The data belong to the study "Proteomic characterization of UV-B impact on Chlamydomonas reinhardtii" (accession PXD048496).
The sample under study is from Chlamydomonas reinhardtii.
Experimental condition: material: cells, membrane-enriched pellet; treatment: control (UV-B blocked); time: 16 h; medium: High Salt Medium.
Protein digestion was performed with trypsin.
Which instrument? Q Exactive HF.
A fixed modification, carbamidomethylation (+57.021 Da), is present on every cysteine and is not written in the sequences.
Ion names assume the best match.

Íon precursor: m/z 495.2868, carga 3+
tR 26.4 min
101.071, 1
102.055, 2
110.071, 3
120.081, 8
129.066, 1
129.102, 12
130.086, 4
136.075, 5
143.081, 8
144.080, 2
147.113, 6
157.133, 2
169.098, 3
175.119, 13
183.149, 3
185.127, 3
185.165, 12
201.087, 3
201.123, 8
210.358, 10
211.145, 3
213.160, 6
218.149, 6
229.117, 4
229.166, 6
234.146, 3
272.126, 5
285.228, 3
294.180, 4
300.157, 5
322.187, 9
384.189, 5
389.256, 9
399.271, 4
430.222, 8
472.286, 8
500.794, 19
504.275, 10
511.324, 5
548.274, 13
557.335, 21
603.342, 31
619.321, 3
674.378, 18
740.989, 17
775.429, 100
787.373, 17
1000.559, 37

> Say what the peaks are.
[(1000.559, "y10"), (557.335, "y11²⁺"), (500.794, "y10²⁺"), (129.102, "y1-H2O"), (143.081, "b2"), (472.286, "y9²⁺"), (201.123, "y2-NH3"), (147.113, "y1"), (218.149, "y2"), (300.157, "int. AEV"), (272.126, "b3"), (130.086, "y1-NH3"), (102.055, "imm. E")]

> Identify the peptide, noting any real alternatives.
AAEVLGADKLNAIAK (prob. 99%)
Probably mixed in: VLTAVDLTR, charge 2, m/z 494.30; its peaks: y1 175.119, b2 213.160, y4 504.275, y5 603.342, y6 674.378, y7 775.429